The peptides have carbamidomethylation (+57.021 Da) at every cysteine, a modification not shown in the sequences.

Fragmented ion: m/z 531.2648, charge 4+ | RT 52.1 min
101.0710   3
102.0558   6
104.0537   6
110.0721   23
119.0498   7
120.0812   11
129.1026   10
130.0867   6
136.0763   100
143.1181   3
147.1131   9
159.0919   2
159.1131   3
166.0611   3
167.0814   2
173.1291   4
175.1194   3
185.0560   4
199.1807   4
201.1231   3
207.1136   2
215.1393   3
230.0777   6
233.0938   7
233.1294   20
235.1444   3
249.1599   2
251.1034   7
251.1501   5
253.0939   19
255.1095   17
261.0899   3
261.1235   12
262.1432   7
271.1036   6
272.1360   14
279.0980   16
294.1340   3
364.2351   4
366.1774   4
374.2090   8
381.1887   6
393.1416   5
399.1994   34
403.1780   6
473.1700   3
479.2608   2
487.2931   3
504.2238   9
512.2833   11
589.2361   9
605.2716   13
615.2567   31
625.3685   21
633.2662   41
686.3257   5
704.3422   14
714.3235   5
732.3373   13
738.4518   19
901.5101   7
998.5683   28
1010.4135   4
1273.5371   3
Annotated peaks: y1 +K 147.1131 | y2 +D 262.1432 | y3 +H 399.1994 | y4 +I 512.2833 | y5 +L 625.3685 | y6 +I 738.4518 | y7 +Y 901.5101 | y8 +P 998.5683 | b2 +DR 272.1360 | b3 +M 403.1780 | b5 +ET 633.2662 | b6 +V 732.3373 | y1-H2O 129.1026 | y1-NH3 130.0867 | y3-H2O 381.1887 | b2-NH3 255.1095 | b5-H2O 615.2567 | b6-H2O 714.3235 | a5 605.2716 | a6 704.3422 | internal TV-CO 173.1291 | internal TV 201.1231 | internal DN 230.0777 | internal ME-CO 233.0938 | internal PY-CO 233.1294 | internal YD-CO 251.1034 | internal IH 251.1501 | internal HD 253.0939 | internal ME 261.0899 | internal PY 261.1235 | internal YD 279.0980 | internal LIH 364.2351 | internal IHD 366.1774 | internal PYI 374.2090 | internal YDN 393.1416 | internal LIHD 479.2608 | internal PYIL 487.2931 | imm. E 102.0558 | imm. M 104.0537 | imm. H 110.0721 | imm. Y 136.0763
Best match: DRMETVYDNPYILIHDK - firm
Calculated mass: 2121.0201 Da
Mass error: +4.7 ppm
Bonds covered: 12 of 16
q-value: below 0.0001
From protein: Chaperonin GroEL (groEL, A0AA87TFM2)
Protein positions: 208-224
Observed mass: 2121.030 Da

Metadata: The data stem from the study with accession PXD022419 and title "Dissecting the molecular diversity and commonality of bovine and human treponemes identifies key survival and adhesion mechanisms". The sample: material: cell pellet. The proteins were cleaved with trypsin. Instrument | Q Exactive.